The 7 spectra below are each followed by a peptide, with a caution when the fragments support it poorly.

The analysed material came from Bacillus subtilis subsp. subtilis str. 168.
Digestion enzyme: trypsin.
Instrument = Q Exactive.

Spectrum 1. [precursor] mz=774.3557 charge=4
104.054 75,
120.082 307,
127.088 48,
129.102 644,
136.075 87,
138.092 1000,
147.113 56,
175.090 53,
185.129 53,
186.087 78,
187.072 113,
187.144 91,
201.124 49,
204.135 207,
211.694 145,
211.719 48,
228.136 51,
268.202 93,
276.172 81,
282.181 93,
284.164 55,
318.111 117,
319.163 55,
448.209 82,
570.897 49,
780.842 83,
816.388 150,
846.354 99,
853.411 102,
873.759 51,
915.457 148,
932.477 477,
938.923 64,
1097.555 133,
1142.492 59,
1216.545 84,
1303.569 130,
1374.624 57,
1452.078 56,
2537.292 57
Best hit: no reliable match

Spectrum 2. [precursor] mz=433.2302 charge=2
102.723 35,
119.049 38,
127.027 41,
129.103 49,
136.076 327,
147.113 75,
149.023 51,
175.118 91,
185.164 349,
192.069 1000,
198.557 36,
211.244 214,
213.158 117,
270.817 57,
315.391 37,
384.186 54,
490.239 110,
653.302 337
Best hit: VLYGSNGR
Certainty: likely
Ions assigned:
m/z 136.076: Imm-Y
m/z 175.118: y1
m/z 185.164: a2
m/z 213.158: b2
m/z 490.239: y5
m/z 653.302: y6

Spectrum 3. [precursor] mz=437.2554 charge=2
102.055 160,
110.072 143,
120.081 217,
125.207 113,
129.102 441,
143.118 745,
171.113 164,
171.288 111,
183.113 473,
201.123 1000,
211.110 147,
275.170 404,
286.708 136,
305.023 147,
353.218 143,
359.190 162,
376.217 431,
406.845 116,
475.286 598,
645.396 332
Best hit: IGDIVTQK
Certainty: likely
Ions assigned:
m/z 129.102: y1-H2O
m/z 143.118: a2
m/z 171.113: b2
m/z 183.113: int. VT-H2O
m/z 201.123: int. VT
m/z 275.170: y2
m/z 359.190: y3-NH3
m/z 376.217: y3
m/z 475.286: y4

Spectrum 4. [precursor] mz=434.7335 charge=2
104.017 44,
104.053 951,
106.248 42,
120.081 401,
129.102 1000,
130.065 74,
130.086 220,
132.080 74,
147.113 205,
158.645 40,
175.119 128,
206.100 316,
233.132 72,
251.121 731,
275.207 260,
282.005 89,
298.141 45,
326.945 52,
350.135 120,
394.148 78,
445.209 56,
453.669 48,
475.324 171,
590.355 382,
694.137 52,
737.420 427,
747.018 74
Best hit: MFDSLKK
Certainty: probable
Ions assigned:
m/z 104.053: Imm-M
m/z 120.081: Imm-F
m/z 129.102: y1-H2O
m/z 130.086: y1-NH3
m/z 147.113: y1
m/z 251.121: a2
m/z 275.207: y2
m/z 350.135: int. FDS
m/z 475.324: y4
m/z 590.355: y5
m/z 737.420: y6

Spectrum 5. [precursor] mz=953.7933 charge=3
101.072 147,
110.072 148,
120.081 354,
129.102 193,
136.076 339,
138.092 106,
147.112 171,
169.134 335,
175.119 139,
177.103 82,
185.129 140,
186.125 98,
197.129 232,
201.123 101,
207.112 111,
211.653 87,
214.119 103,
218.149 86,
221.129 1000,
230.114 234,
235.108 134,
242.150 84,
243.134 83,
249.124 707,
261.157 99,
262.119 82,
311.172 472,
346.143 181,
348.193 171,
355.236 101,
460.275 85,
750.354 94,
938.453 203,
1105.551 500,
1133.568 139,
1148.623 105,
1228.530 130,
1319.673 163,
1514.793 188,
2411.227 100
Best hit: GFGFIEVEGQDDVFVHFSAIQGEGFK
Certainty: unlikely
Ions assigned:
m/z 101.072: Imm-Q
m/z 110.072: Imm-H
m/z 120.081: Imm-F
m/z 129.102: y1-H2O
m/z 147.112: y1
m/z 177.103: a2
m/z 262.119: b3
m/z 1319.673: y12

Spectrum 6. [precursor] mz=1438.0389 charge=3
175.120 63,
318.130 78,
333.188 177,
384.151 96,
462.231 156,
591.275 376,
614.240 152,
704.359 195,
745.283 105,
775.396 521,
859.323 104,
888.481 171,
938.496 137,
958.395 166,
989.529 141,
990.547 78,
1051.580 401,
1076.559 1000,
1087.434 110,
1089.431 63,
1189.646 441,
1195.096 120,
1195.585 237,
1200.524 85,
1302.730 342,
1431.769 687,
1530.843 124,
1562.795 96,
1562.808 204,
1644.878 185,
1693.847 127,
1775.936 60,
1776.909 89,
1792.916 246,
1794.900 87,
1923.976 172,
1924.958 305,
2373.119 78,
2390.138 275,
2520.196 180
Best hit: TTDVTGIIHLPEGVEMVMPGDNTEMNVELISTIAIEEGTR
Certainty: confident
Ions assigned:
m/z 175.120: y1
m/z 318.130: b3
m/z 333.188: y3
m/z 384.151: int. PGDN
m/z 462.231: y4
m/z 591.275: y5
m/z 614.240: int. PGDNTE
m/z 704.359: y6
m/z 775.396: y7
m/z 888.481: y8
m/z 938.496: b9
m/z 989.529: y9
m/z 1051.580: b10
m/z 1076.559: y10
m/z 1189.646: y11
m/z 1195.585: b23-H2O 2+
m/z 1302.730: y12
m/z 1431.769: y13
m/z 1530.843: y14
m/z 1562.808: b15
m/z 1644.878: y15
m/z 1693.847: b16
m/z 1775.936: y16
m/z 1792.916: b17
m/z 1923.976: b18
m/z 2390.138: b23-H2O
m/z 2520.196: y23

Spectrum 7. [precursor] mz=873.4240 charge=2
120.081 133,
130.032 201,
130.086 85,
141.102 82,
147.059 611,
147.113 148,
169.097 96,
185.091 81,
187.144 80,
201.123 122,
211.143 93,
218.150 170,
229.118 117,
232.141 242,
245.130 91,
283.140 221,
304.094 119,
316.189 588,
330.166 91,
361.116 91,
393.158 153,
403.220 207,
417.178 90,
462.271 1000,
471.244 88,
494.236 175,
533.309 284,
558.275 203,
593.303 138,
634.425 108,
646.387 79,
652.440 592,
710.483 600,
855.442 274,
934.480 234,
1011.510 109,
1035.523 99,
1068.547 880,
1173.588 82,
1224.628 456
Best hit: FAC[+71.0371]EGVGGVYVVFDGR
Certainty: probable
Ions assigned:
m/z 120.081: Imm-F
m/z 232.141: y2
m/z 361.116: int. C[+71.0371]EG
m/z 393.158: b3
m/z 494.236: y4
m/z 593.303: y5
m/z 855.442: y7
m/z 1068.547: y10
m/z 1224.628: y12